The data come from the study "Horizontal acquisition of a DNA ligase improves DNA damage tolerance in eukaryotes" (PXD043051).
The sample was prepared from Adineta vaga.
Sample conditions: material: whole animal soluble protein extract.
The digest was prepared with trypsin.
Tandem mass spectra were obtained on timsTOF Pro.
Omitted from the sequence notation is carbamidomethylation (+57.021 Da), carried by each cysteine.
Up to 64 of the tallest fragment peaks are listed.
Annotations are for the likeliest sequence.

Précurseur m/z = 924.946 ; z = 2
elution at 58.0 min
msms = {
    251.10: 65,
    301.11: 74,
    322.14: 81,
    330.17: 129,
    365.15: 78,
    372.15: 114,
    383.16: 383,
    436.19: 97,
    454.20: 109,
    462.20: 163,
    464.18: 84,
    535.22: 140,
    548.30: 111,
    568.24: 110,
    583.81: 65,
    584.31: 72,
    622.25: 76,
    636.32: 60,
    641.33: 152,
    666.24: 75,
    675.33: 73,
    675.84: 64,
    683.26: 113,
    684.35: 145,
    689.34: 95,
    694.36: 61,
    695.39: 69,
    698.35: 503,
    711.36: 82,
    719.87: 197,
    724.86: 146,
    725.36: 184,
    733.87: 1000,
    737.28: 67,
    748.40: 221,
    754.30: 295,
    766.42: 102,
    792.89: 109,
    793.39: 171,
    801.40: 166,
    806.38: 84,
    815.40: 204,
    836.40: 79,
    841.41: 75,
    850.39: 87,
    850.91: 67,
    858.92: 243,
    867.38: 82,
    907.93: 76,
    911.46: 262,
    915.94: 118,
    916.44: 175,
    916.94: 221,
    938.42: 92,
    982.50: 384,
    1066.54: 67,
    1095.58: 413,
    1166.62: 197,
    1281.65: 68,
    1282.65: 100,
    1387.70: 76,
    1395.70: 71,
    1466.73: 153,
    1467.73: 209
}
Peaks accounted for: y3 = 383.16; y4 = 454.20; y5 = 568.24; y6 = 683.26; y7 = 754.30; y8 = 867.38; y9 = 938.42; b3 = 330.17; b7 = 748.40; b8 = 911.46; b9 = 982.50; b10 = 1095.58; b10++ = 548.30; b11 = 1166.62; b11++ = 583.81; b12 = 1281.65; b12++ = 641.33; b13 = 1395.70; b13++ = 698.35; b14 = 1466.73; b14++ = 733.87; b15++ = 815.40; b16++ = 858.92; y3-H2O = 365.15; y4-H2O = 436.19; y6-NH3 = 666.24; y7-NH3 = 737.28; b13-H2O++ = 689.34; b14-H2O++ = 724.86; precursor-H2O++ = 915.94; precursor-NH3++ = 916.44; int YS = 251.10; int ADN = 301.11; int AYS = 322.14; int ADNA = 372.15; int DNAY = 464.18; int PHLYAI = 695.39; b11++ isotope = 584.31; b14-H2O++ isotope = 725.36; precursor-NH3++ isotope = 916.94; b12 isotope = 1282.65; b14 isotope = 1467.73
Call: TEVAPHLYAIADNAYSN
Match probability: 0.99
Elemental formula: C82H121N21O28 | Intensity explained: 77% | Observed mass: 1847.877 Da | Specificity: one end was not made by the enzyme | Order not fixed by the main ion series: T1-V3, A4-L7